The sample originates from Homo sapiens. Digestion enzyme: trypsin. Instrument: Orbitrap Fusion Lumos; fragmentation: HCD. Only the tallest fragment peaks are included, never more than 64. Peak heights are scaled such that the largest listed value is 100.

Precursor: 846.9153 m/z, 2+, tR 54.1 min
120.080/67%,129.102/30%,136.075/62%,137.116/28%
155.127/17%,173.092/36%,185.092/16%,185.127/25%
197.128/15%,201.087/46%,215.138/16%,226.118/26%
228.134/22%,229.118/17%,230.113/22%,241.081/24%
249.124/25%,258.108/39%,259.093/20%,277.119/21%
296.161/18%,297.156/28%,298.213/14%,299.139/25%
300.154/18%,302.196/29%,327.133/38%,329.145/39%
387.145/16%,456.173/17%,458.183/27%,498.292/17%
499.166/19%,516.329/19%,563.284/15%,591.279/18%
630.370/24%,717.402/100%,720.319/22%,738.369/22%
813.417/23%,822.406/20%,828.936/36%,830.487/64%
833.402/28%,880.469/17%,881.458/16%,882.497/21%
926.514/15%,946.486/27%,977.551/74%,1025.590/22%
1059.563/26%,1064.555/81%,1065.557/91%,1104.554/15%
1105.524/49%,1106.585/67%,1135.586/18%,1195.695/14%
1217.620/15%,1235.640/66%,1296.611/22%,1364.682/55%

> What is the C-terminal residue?
Lysine, symbol K.

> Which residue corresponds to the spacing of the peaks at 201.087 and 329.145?
The spacing comes out at 128.058. That corresponds to glutamine (Q), residue mass 128.059.

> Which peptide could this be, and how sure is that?
AEQEEEFISNTLFK[Label:13C(6)15N(2)] - 99%

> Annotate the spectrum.
120.080 (immonium F), 137.116 (y1-18), 155.127 (y1), 173.092 (a2), 201.087 (b2), 302.196 (y2), 329.145 (b3), 458.183 (b4), 516.329 (y4), 630.370 (y5), 717.402 (y6), 830.487 (y7), 977.551 (y8), 1217.620 (y10-18), 1235.640 (y10), 1364.682 (y11)